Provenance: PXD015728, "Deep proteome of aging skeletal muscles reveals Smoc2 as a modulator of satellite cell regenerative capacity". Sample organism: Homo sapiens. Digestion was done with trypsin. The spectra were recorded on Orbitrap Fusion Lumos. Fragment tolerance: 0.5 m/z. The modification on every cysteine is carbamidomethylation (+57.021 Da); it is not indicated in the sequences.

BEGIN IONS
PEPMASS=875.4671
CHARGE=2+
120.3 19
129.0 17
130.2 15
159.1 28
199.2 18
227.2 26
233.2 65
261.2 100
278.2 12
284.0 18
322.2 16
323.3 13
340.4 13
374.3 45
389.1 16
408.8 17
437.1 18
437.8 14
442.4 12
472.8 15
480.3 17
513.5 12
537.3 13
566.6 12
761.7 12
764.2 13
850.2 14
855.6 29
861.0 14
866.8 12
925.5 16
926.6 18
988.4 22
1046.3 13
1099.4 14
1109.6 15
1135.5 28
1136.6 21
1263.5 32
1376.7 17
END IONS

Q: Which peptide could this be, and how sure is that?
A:
1. FLILQGEVEQIAMMK, probability 0.99

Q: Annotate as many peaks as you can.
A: 261.2: b(2), 233.2: a(2), 374.3: b(3), 1263.5: y(11), 1135.5: y(10), 1136.6: y(10) M+1, 129.0: y(1)-18, 480.3: y(4), 1376.7: y(12), 850.2: y(7), 866.8: parent-18^2, 278.2: y(2)

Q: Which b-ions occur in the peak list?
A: b2 and b3.

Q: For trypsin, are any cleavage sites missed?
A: No.

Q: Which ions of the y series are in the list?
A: y2, y4, y7, y10, y11 and y12.

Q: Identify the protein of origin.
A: Structural maintenance of chromosomes protein 4 (SMC4, Q9NTJ3), residues 225 to 239.